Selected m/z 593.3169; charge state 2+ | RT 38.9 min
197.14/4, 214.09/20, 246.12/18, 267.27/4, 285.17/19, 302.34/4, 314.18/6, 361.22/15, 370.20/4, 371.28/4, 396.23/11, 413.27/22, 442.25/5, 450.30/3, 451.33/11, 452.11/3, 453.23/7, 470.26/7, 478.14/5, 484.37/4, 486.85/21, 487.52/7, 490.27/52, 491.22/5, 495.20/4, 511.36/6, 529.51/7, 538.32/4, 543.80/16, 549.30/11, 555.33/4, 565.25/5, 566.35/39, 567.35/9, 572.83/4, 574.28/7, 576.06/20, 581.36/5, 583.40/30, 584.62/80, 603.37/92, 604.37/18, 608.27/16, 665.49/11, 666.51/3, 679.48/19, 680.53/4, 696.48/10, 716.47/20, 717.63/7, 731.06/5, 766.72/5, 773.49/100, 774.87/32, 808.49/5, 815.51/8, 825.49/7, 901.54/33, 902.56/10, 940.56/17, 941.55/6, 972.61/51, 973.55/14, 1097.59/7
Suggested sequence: VNAQGIIEDAR, 99%
Formula: C49H84N16O18 | Calculated monoisotopic mass: 1184.6149 Da | Share of listed intensity explained: 80% | Bonds covered: 9 of 10 | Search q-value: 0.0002 | Protein's organism: Acidithiobacillus caldus | Order taken from the database: A10-R11
Assignments: 197.14 (b2-NH3) | 214.09 (b2) | 246.12 (y2) | 267.27 (b3-H2O) | 285.17 (b3) | 302.34 (y5++) | 361.22 (y3) | 396.23 (b4-NH3) | 413.27 (b4) | 451.33 (y8++) | 453.23 (b5-NH3) | 470.26 (b5) | 486.85 (y9++) | 490.27 (y4) | 491.22 (y4 M+1) | 543.80 (y10++) | 555.33 (a6) | 566.35 (b6-NH3) | 567.35 (b6-NH3 M+1) | 583.40 (b6) | 584.62 (p-H2O++) | 603.37 (y5) | 604.37 (y5 M+1) | 679.48 (b7-NH3) | 680.53 (b7-NH3 M+1) | 696.48 (b7) | 716.47 (y6) | 717.63 (y6 M+1) | 773.49 (y7) | 808.49 (b8-NH3) | 825.49 (b8) | 901.54 (y8) | 902.56 (y8 M+1) | 940.56 (b9) | 941.55 (b9 M+1) | 972.61 (y9) | 973.55 (y9 M+1)

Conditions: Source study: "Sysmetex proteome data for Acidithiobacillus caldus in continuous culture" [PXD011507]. Species sampled: Acidithiobacillus caldus. Sample conditions: strain: DSM 8584; genome: GCF_000175575.2; setting: axenic continuous culture, 38 °C; medium: Mackintosh basal salt medium with 5 mM potassium tetrathionate, pH 2.0. Enzyme used for proteolysis: trypsin. Spectra were acquired by CID fragmentation; the instrument was LTQ Orbitrap Elite. Fragment tolerance: 0.5 m/z.